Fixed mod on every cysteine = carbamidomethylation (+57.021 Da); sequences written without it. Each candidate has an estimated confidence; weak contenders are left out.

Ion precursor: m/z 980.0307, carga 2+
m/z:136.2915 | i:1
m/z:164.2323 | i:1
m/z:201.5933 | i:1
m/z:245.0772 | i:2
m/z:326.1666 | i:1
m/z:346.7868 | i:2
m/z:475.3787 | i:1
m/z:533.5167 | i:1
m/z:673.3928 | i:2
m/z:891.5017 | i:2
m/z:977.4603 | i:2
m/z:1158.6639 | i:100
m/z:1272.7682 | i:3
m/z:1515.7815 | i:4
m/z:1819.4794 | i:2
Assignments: 245.08: internal DE, 673.39: y6, 891.50: y8, 1158.66: y11
Match: GVSSLDEIPGLFALANVTR
Certainty: 0.60

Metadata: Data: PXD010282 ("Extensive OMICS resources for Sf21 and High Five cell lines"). Organisms in this study: Spodoptera frugiperda and Trichoplusia ni. Experimental condition: strain: High Five; material: cells; extract: tryptic peptides, high pH reversed-phase prefractionated; method: MaxQuant Andromeda peak list, HCD FTMS. Digestion: trypsin. Fragment m/z values are singly charged equivalents where a charge could be assigned, and as recorded otherwise.